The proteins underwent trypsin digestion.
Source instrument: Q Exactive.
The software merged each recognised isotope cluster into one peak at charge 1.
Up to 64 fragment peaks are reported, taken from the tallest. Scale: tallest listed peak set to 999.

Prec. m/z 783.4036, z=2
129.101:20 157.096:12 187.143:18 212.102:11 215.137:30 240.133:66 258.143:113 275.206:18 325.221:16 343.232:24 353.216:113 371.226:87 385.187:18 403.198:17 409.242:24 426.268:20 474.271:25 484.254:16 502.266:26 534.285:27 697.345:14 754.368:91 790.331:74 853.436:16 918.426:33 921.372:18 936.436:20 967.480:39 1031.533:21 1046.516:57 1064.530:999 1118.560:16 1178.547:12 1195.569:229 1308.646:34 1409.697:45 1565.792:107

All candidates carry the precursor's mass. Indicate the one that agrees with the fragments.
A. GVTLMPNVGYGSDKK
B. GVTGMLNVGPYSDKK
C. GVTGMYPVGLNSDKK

A.

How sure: 0.99
Peak assignments: y10 (1064.530) | y11 (1195.569) | b4-H2O (353.216) | b3 (258.143) | parent (1565.792) | y7 (754.368) | b4 (371.226) | b3-H2O (240.133) | y10-H2O (1046.516) | y13 (1409.697) | y9 (967.480) | y12 (1308.646) | int TL (215.137) | y5 (534.285) | b5 (502.266) | a5 (474.271) | a4 (343.232) | a2 (129.101) | y2 (275.206) | int TL-CO (187.143) | y8 (853.436) | b5-H2O (484.254) | y6 (697.345) | b2 (157.096) | y11-NH3 (1178.547) | int PN (212.102)